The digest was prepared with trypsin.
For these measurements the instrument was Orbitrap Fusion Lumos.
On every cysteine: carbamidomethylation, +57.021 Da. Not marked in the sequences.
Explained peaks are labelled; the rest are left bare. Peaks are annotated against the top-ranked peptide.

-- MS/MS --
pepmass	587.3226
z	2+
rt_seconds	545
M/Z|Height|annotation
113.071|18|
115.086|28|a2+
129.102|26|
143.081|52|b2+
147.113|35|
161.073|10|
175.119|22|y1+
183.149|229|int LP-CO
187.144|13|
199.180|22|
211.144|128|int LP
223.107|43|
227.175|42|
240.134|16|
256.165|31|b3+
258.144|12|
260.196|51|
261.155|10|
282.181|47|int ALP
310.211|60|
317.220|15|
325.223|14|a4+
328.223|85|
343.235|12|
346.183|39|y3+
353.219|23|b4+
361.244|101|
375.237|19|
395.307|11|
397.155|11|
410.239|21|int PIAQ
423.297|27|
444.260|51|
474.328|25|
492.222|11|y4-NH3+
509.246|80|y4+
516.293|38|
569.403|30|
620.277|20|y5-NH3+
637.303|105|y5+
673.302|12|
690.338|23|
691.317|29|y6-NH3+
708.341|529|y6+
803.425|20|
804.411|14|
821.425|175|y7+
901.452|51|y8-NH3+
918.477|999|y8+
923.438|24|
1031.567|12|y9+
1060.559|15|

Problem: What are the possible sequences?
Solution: AALPIAQYGNR
Reliability: 99%

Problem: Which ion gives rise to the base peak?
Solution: m/z: 918.477 | Ion: y8+ | Description: the last 8 residues (PIAQYGNR), charge 1+